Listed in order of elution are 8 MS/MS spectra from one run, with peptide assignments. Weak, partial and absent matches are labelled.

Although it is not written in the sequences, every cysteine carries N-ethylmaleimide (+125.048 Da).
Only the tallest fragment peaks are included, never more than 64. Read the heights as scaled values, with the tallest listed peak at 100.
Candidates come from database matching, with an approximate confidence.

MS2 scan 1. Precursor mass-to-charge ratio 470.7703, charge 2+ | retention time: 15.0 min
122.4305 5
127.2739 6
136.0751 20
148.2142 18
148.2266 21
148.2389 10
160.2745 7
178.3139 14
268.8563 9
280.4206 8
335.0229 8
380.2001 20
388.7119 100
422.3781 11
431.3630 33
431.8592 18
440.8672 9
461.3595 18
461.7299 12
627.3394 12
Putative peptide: SLLPTDVVP 55% / something unlisted 45%
Assignments: {"b6": 627.34}

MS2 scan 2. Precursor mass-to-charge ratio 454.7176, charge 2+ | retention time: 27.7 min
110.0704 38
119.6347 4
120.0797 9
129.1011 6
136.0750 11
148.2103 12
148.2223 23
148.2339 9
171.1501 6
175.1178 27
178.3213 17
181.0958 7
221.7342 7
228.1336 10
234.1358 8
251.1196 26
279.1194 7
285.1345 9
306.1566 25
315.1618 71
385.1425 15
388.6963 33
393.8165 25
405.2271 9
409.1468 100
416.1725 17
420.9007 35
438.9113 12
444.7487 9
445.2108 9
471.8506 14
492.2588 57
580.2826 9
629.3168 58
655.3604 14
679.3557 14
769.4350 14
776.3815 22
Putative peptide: MFHSVMR picked at isotope +1 99%
Assignments: {"y1": 175.12, "y2": 306.16, "y3": 405.23, "y4": 492.26, "y5": 629.32, "y5 2+": 315.16, "y6": 776.38, "y6 2+": 388.70, "b2": 279.12, "b3": 416.17, "a2": 251.12, "prec-H2O 2+": 445.21, "int(FH)": 285.13, "immonium H": 110.07, "immonium F": 120.08}

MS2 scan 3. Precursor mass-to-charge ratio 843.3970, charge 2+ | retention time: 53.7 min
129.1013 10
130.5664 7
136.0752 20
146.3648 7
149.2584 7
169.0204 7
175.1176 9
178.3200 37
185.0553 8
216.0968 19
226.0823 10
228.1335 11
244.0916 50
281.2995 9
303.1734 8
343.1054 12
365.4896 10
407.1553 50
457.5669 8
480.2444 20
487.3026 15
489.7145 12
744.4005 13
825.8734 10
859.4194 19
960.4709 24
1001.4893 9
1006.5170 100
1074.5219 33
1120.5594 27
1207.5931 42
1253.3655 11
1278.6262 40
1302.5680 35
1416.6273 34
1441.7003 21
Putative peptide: GVLNCNTDEQALQR 99%
Assignments: {"y1": 175.12, "y2": 303.17, "y4": 487.30, "y6": 744.40, "y7": 859.42, "y8": 960.47, "y9": 1074.52, "y10": 1302.57, "y11": 1416.63, "a2": 129.10}

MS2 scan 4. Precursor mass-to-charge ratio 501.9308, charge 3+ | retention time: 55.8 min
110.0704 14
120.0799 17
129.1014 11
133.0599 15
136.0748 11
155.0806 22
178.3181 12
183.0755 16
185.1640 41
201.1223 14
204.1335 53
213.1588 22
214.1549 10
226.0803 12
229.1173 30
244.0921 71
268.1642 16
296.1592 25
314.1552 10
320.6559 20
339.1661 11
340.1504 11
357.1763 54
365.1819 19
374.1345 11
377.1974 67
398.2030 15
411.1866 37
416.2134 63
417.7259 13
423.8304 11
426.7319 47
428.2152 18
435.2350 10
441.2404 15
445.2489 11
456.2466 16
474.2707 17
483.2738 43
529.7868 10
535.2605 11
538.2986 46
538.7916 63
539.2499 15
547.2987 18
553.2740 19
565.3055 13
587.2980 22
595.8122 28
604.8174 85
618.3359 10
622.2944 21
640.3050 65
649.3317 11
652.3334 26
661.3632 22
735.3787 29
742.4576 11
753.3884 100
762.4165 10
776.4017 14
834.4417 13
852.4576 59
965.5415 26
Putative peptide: [Glu->pyro-Glu]-EALDQLVLSHPDGK 75% / something unlisted 25%
Assignments: {"y2": 204.13, "y4": 416.21, "y5": 553.27, "y6": 640.31, "y6 2+": 320.66, "y7": 753.39, "y7 2+": 377.20, "y8": 852.46, "y8 2+": 426.73, "y9": 965.54, "y9 2+": 483.27, "y10 2+": 547.30, "y11 2+": 604.82, "y12 2+": 661.36, "y12 3+": 441.24, "b2": 183.08, "b3": 296.16, "b4": 411.19, "b5": 539.25, "b6": 652.33, "y1-H2O": 129.10, "y4-H2O": 398.20, "y5-H2O": 535.26, "y6-H2O": 622.29, "y7-H2O": 735.38, "y8-H2O": 834.44, "y8-H2O 2+": 417.73, "y9-H2O 2+": 474.27, "y10-H2O 2+": 538.30, "y10-NH3 2+": 538.79, "y11-H2O 2+": 595.81, "a2": 155.08, "a3": 268.16, "int(LV-CO)": 185.16, "int(LS)": 201.12, "int(LV)": 213.16, "int(LD)": 229.12, "int(DQ)": 244.09, "int(LDQ)": 357.18, "int(ALDQ)": 428.22, "int(LSHP)": 435.24, "int(DQLV)": 456.25, "immonium H": 110.07}

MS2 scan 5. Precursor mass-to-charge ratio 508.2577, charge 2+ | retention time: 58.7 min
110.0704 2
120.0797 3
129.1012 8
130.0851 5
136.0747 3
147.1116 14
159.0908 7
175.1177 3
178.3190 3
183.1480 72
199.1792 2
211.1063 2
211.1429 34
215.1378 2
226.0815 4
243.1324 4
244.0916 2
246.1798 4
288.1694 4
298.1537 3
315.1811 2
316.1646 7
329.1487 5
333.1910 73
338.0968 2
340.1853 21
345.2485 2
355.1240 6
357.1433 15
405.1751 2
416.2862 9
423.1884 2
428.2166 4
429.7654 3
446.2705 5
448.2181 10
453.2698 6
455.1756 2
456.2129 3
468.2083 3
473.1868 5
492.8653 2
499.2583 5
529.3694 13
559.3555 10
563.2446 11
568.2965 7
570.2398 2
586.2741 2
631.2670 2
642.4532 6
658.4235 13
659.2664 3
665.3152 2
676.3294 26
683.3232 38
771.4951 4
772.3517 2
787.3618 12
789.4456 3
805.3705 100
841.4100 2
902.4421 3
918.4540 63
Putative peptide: PLELDDWK 99%
Assignments: {"y1": 147.11, "y2": 333.19, "y3": 448.22, "y4": 563.24, "y5": 676.33, "y6": 805.37, "y7": 918.45, "b2": 211.14, "b3": 340.19, "b4": 453.27, "b5": 568.30, "b6": 683.32, "y1-H2O": 129.10, "y1-NH3": 130.09, "y2-H2O": 315.18, "y2-NH3": 316.16, "y6-H2O": 787.36, "b6-H2O": 665.32, "a2": 183.15, "int(LE-CO)": 215.14, "int(LE)": 243.13, "int(ELDD)": 473.19, "immonium W": 159.09}

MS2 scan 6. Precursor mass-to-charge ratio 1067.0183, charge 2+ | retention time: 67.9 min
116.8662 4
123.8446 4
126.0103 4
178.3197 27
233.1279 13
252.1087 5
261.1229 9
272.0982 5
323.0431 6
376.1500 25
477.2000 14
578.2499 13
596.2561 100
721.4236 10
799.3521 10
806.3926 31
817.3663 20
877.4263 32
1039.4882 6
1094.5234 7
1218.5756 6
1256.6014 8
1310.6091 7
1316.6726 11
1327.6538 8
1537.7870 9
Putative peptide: TVSTENNAPQTLAPIPYDTT 60% / something unlisted 40%
Assignments: {"y5": 596.26, "y7": 806.39, "y8": 877.43, "y12": 1316.67, "b8": 817.37, "b12": 1256.60, "b13": 1327.65, "b15": 1537.79, "y5-H2O": 578.25, "b8-H2O": 799.35, "b13-NH3": 1310.61, "int(PY-CO)": 233.13, "int(PY)": 261.12, "int(PYD)": 376.15, "int(PYDT)": 477.20}

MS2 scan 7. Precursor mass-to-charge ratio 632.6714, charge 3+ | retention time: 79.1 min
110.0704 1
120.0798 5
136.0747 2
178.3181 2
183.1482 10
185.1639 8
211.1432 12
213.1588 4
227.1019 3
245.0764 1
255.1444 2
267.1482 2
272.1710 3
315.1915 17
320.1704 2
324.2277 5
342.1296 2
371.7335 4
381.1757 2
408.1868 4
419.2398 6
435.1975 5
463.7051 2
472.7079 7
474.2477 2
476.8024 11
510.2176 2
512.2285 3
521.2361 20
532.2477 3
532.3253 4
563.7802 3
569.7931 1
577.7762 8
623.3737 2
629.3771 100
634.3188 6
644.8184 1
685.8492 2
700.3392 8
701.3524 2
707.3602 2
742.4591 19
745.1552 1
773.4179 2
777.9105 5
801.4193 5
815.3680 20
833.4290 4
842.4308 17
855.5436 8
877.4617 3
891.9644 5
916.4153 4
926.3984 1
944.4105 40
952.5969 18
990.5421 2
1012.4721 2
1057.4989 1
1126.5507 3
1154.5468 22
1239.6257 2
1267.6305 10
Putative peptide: YRDPPADEPLLPLFPR 99%
Assignments: {"y2": 272.17, "y3": 419.24, "y4": 532.33, "y5": 629.38, "y5 2+": 315.19, "y6": 742.46, "y6 2+": 371.73, "y7": 855.54, "y8": 952.60, "y8 2+": 476.80, "b2": 320.17, "b3": 435.20, "b4": 532.25, "b6": 700.34, "b7": 815.37, "b7 2+": 408.19, "b8": 944.41, "b8 2+": 472.71, "b9 2+": 521.24, "b10": 1154.55, "b10 2+": 577.78, "b11": 1267.63, "b11 2+": 634.32, "y2-NH3": 255.14, "b8-H2O": 926.40, "b8-H2O 2+": 463.71, "b9-H2O 2+": 512.23, "a8": 916.42, "a10": 1126.55, "int(PL-CO)": 183.15, "int(PL)": 211.14, "int(EP)": 227.10, "int(DE)": 245.08, "int(PLL)": 324.23, "int(DEP)": 342.13, "int(DPPA)": 381.18, "int(PPADE)": 510.22, "immonium F": 120.08, "immonium Y": 136.07}

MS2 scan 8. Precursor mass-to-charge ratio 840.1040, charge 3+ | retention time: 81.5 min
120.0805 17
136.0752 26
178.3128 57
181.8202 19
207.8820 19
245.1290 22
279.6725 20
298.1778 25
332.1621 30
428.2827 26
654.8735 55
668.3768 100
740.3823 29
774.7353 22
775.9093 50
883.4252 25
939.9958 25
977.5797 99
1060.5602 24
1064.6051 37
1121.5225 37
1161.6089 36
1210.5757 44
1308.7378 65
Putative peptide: PVTPLCQSTSAPFSPLVPLSHSK 90%
Assignments: {"y6": 668.38, "y9": 977.58, "y10": 1064.61, "y12": 1308.74, "y12 2+": 654.87, "y21 2+": 1161.61, "y21 3+": 774.74, "b3": 298.18, "b11": 1210.58, "y15-NH3 2+": 775.91, "b10-H2O": 1121.52, "int(PF)": 245.13, "int(PFS)": 332.16, "immonium F": 120.08}

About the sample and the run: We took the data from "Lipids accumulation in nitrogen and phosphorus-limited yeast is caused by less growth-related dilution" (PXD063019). The study's record names Yarrowia lipolytica and Rhodotorula toruloides. Sample conditions: strain: IFO0880; material: cells; method: label-free data-dependent acquisition, Orbitrap Fusion Lumos. The enzyme used for digestion was trypsin. Method used for fragmentation: HCD.